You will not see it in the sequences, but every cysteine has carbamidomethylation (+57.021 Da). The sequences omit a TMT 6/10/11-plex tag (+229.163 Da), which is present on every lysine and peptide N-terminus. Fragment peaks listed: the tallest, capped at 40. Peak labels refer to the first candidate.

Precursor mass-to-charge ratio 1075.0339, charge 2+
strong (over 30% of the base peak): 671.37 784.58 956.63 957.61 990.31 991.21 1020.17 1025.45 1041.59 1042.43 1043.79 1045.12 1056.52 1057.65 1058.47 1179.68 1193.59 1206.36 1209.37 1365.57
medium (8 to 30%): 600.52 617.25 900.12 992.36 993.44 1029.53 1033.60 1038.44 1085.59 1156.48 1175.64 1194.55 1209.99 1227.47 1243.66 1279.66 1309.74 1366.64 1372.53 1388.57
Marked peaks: 600.52 (b3), 617.25 (y5), 671.37 (b4), 784.58 (b5), 956.63 (b7), 957.61 (b7 isotope), 993.44 (y8), 1085.59 (b8), 1156.48 (b9), 1175.64 (y10-H2O), 1193.59 (y10), 1194.55 (y10 isotope), 1243.66 (b10), 1365.57 (y12), 1366.64 (y12 isotope), 1372.53 (b11)
Top hit: LQEALGDEASECSELLR
Assignment confidence: 99%
Modified residues: only the fixed ones
Mass error: -1.8 ppm
Share of listed intensity explained: 45%
Cleavages seen: 9 of 16
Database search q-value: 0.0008
Organism: Homo sapiens
Neutral mass: 2148.053 Da
Residues the ladder does not order: L1-E3, G6-D7, S13-R17

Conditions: The sample comes from Homo sapiens. The proteins were cleaved with trypsin. Spectra from Orbitrap Fusion, fragmentation method CID. The fragment scans are low resolution (about ±0.5 m/z).